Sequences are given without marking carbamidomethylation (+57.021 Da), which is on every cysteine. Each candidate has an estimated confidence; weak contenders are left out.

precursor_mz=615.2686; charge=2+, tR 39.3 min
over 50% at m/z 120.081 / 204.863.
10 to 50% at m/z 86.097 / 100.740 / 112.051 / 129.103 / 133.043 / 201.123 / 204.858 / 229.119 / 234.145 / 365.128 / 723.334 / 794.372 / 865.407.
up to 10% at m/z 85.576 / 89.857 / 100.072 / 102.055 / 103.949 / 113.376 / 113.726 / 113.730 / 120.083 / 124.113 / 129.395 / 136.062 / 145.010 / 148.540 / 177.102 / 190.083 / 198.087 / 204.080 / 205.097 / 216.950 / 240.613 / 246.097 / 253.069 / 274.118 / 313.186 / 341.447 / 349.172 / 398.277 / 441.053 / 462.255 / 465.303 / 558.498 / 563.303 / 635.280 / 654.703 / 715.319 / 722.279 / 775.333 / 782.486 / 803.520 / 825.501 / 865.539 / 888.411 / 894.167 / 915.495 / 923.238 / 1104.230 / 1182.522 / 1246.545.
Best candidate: FGCAACTIDSK, near certain, 99%
Calculated monoisotopic mass: 1228.5216 Da | Precursor error: +0.8 ppm | Matched intensity: 41% | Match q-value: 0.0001 | Order not fixed by the main ion series: F1-G2, S10-K11
Ion assignments:
ion	m/z
L/I immonium	86.097
F immonium	120.081
y1-H2O	129.103
C(cam) immonium	133.043
a2	177.102
b2	205.097
y2	234.145
y3	349.172
b3	365.128
y4	462.255
y5	563.303
y6	723.334
y7	794.372
y8	865.407

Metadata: Digestion enzyme: trypsin. The instrument was Q Exactive.